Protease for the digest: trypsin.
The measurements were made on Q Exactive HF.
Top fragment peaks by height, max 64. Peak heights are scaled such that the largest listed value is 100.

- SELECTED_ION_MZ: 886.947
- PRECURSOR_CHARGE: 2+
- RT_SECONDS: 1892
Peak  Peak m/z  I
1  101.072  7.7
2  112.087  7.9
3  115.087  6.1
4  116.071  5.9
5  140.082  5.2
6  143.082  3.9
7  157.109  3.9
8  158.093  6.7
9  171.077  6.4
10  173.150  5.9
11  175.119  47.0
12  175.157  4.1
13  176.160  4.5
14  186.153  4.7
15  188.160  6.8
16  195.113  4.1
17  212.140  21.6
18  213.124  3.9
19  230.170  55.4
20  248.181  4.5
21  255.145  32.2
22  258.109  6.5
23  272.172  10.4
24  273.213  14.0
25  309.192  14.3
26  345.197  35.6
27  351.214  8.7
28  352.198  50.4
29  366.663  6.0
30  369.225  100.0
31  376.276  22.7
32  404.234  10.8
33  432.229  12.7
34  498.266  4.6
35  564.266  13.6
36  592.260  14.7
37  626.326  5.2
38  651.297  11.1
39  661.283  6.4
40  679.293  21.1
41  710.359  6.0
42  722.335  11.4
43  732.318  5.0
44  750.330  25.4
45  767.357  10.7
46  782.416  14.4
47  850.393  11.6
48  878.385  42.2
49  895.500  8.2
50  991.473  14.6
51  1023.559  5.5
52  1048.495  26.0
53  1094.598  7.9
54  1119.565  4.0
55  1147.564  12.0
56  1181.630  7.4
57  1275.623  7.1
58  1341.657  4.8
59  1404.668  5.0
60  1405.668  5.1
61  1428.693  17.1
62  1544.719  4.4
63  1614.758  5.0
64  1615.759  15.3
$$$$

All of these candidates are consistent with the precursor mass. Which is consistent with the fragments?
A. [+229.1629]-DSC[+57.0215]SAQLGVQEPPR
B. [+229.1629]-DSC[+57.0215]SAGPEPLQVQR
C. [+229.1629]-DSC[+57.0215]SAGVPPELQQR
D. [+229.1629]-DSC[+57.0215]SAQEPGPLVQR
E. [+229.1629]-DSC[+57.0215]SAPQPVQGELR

The answer is [+229.1629]-DSC[+57.0215]SAQLGVQEPPR, option A.

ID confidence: very strong, 99%
Assigned peaks:
369.225 y3
230.170 cleaved tag
352.198 y3-NH3
175.119 y1
878.385 b6
345.197 b1
255.145 y2-NH3
1048.495 b8
750.330 b5
679.293 b4
1428.693 y13
592.260 b3
991.473 b7
782.416 y7
564.266 a3
432.229 b2
1147.564 b9
850.393 a6
722.335 a5
651.297 a4
404.234 a2
272.172 y2
351.214 y3-H2O
895.500 y8
1094.598 y10
112.087 immonium R-NH3
101.072 immonium Q
1181.630 y11
1275.623 b10
158.093 y1-NH3
258.109 QE internal
661.283 b4-H2O
1023.559 y9
626.326 y5
1405.668 b11 13C
1404.668 b11
732.318 b5-H2O
1341.657 y12
498.266 y4
195.113 PP internal
1119.565 a9
157.109 y1-H2O